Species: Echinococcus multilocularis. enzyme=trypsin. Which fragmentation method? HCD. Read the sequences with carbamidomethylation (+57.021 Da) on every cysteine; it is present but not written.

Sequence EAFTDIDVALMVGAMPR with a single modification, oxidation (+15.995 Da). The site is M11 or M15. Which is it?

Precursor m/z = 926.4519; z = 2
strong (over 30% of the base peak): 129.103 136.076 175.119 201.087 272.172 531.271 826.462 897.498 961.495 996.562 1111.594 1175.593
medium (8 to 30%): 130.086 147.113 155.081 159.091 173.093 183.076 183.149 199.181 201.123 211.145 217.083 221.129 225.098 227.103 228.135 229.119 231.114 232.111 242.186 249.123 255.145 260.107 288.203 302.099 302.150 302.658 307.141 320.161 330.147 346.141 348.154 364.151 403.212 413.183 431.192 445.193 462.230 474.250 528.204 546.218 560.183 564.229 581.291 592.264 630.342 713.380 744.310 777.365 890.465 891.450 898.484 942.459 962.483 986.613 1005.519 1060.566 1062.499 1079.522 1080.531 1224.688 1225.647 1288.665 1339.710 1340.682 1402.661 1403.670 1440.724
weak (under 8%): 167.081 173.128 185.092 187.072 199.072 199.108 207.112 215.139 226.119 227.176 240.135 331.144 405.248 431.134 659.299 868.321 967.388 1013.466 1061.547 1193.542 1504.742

Agreement with y3 at 403.212, y5 at 531.271 and y6 at 630.342 is found for M11 but not for M15. The site is M11, and the peptide is written EAFTDIDVALM(+15.99)VGAMPR.

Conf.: 0.99
Annotated peaks: y11-CH4SO (1111.594); y9-CH4SO (897.498); b2 (201.087); y9 (961.495); y5 (531.271); y2 (272.172); y11 (1175.593); y1 (175.119); y8-CH4SO (826.462); y10-CH4SO (996.562); y6 (630.342); internal FTD (364.151); y8 (890.465); y10 (1060.566); y7-CH4SO (713.380); a2 (173.093); b4-H2O (431.192); b5-H2O (546.218); internal FTD-H2O (346.141); y13-CH4SO (1339.710); y3 (403.212); b3-H2O (330.147); b2-H2O (183.076); b3 (348.154); y2-NH3 (255.145); y12 (1288.665); internal GAM (260.107); y4 (474.250); a3 (320.161); internal TDID (445.193); b5 (564.229); internal VGA (228.135); y14 (1504.742); b6-H2O (659.299)